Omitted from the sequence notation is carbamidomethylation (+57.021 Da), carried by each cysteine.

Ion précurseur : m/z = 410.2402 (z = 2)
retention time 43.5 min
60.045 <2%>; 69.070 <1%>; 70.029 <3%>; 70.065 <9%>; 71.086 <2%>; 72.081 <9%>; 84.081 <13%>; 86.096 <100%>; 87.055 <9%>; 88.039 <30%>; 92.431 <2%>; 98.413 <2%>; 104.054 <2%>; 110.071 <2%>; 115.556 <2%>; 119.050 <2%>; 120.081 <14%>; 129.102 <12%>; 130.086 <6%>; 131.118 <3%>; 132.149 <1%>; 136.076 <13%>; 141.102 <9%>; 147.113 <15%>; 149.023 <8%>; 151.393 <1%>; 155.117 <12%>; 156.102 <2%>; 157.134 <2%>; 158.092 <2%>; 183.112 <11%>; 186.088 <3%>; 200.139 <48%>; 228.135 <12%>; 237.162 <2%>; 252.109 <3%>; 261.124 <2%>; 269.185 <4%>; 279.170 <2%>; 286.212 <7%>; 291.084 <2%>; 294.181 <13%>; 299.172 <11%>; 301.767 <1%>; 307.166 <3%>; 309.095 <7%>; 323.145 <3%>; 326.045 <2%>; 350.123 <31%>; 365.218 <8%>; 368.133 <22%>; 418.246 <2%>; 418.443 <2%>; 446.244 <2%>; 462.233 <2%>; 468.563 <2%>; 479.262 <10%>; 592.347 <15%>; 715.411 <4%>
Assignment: NILNAFK
Probability correct: 99%
Modifications: none
Theoretical neutral mass: 818.4650 Da
Bond coverage: 5 of 6
Order not shown by the fragments: N1-I2
Assigned peaks: 147.113 -> y1, 294.181 -> y2, 365.218 -> y3, 479.262 -> y4, 592.347 -> y5, 228.135 -> b2, 129.102 -> y1-H2O, 130.086 -> y1-NH3, 462.233 -> y4-NH3, 87.055 -> a1, 200.139 -> a2, 158.092 -> internal NA-CO, 186.088 -> internal NA, 299.172 -> internal LNA, 84.081 -> imm. K-NH3, 86.096 -> imm. L/I, 120.081 -> imm. F

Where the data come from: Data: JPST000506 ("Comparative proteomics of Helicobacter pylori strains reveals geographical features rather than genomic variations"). Sample details: organism: Helicobacter pylori. Digest: trypsin.